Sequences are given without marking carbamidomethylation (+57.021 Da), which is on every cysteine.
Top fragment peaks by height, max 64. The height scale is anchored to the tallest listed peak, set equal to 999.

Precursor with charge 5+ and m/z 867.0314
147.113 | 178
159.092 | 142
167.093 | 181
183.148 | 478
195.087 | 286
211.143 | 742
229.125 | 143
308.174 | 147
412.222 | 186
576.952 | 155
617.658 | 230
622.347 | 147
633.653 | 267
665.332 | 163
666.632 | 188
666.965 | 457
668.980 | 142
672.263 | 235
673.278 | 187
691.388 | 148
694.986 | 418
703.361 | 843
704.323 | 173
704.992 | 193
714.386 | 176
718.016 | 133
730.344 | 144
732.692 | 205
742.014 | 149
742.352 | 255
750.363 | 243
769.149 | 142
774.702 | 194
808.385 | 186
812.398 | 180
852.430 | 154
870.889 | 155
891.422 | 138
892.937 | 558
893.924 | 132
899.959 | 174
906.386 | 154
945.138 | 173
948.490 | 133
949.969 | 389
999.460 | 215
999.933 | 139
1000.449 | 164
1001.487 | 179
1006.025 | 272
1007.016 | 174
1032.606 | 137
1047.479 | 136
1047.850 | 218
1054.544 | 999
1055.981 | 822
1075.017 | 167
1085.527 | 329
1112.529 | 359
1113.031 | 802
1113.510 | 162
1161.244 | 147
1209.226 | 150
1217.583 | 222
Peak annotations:
m/z 147.113: y1+
m/z 714.386: y5+
m/z 1085.527: y8+
m/z 750.363: y11++
m/z 892.937: y14++
m/z 1006.025: y16++
m/z 1054.544: y17++
m/z 703.361: y17+++
m/z 1047.850: y27+++
m/z 195.087: b2+
m/z 308.174: b3+
m/z 691.388: b7+
m/z 948.490: b9+
m/z 999.460: b19++
m/z 1055.981: b20++
m/z 1112.529: b21++
m/z 1217.583: b23++
m/z 1047.479: b20-NH3++
m/z 167.093: a2+
m/z 183.148: int PL-CO
m/z 211.143: int PL
m/z 159.092: Imm-W
m/z 1113.031: b21++ iso1
Peptide matches:
#1 GHLQIAACPNQDPLQGTTGLIPLLGIDVWEHAYYLQYK, carrying a calcium ion in place of two protons (+37.947 Da) at an undetermined site (about even, 40%)
#2 something else (about even, 60%)
Observed mass: 4330.121 Da

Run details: The sample is from Homo sapiens. Sample conditions: strain: HepaRG; material: differentiated HepaRG cells. The peptides result from digestion with trypsin. These spectra were measured on 6550 iFunnel Q-TOF LC/MS.